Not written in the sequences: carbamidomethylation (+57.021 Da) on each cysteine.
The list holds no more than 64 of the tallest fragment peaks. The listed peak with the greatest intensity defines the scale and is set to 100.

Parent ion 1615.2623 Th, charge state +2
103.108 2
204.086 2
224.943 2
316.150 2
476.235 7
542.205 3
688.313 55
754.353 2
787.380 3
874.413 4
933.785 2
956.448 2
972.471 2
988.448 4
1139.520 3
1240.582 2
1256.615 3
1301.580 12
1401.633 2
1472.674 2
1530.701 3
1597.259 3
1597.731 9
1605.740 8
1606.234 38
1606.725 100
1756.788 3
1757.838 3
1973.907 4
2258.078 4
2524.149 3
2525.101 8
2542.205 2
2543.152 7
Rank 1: QKQEEESLGQVTDQVEVN(deam)AQNSVPDEEAK 40%; or QKQEEESLGQVTDQVEVNAQ(deam)NSVPDEEAK 35%; or QKQEEESLGQVTDQVEVNAQN(deam)SVPDEEAK 5%
Species: Homo sapiens
Precursor neutral mass: 3228.510 Da
Assignments under the best match: {"316.150": "int(VTD)", "476.235": "y4", "688.313": "y6", "787.380": "y7", "874.413": "y8", "972.471": "b8", "988.448": "y9", "1139.520": "b10-18", "1256.615": "b11", "1401.633": "y13", "1472.674": "b13", "1530.701": "y14", "1606.234": "parent-18^2", "1606.725": "parent-17^2", "1757.838": "y16", "1973.907": "y18", "2258.078": "y21", "2524.149": "b23-18", "2542.205": "b23"}

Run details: The sample was sourced from Homo sapiens. Experimental condition: fraction: 04. The proteins underwent trypsin digestion. Tandem mass spectra were obtained by HCD.